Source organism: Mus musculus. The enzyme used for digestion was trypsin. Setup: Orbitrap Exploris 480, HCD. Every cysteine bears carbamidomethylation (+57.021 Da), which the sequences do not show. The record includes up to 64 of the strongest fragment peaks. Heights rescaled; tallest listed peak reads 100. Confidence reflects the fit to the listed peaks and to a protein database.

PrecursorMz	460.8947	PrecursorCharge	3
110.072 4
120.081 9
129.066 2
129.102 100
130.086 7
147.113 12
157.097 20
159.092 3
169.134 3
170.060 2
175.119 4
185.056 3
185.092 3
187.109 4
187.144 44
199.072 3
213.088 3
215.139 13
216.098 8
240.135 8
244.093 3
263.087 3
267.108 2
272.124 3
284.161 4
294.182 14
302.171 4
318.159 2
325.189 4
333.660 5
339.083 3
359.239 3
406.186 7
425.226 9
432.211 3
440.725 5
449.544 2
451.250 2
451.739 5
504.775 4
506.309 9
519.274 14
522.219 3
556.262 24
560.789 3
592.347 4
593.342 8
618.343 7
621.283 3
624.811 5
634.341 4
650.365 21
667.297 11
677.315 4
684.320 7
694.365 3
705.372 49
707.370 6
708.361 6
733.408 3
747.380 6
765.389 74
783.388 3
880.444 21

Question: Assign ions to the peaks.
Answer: 147.113 (y1+), 294.182 (y2+), 425.226 (y3+), 556.262 (y4+), 684.320 (y5+), 783.388 (y6+), 880.444 (y7+), 440.725 (y7++), 504.775 (y8++), 244.093 (b2+), 129.102 (y1-H2O+), 130.086 (y1-NH3+), 667.297 (y5-NH3+), 432.211 (y7-NH3++), 624.811 (y10-H2O++), 216.098 (a2+), 325.189 (internal PVQ), 120.081 (imm. F)

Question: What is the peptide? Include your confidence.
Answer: NEEKPVQMMFK
Estimated confidence: 0.99
Likely co-fragmented peptide: TLSVLACR (2+, m/z 460.26): 175.119 (y1+), 215.139 (b2+), 302.171 (b3+), 406.186 (y3+), 519.274 (y4+), 618.343 (y5+), 705.372 (y6+)